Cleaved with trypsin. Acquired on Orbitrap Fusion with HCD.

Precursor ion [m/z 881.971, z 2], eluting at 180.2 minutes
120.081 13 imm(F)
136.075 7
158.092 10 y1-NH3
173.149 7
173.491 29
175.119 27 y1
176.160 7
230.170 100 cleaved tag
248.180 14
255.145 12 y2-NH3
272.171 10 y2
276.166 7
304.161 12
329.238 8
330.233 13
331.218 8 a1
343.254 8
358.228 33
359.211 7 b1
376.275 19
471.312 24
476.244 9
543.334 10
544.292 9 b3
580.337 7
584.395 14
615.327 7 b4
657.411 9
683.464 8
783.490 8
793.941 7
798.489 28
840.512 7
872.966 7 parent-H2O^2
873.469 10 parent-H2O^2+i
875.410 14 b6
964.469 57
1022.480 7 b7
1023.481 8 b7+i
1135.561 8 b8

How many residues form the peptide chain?
14 amino acid residues.

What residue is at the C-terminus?
Arginine [R].

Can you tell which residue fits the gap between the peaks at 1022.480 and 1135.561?
The separation is 113.081, consistent with leucine or isoleucine (L/I) at residue mass 113.084.

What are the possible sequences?
[+229.1629]-EGQAMEFLVASVPR
ID confidence: 0.99
Probable second peptide in the scan: [+229.1629]-QIIVDPLSFSEER, charge 2, m/z 881.48; its peaks: 304.161 [y2], 471.312 [b2], 584.395 [b3], 683.464 [b4], 798.489 [b5], 964.469 [y8]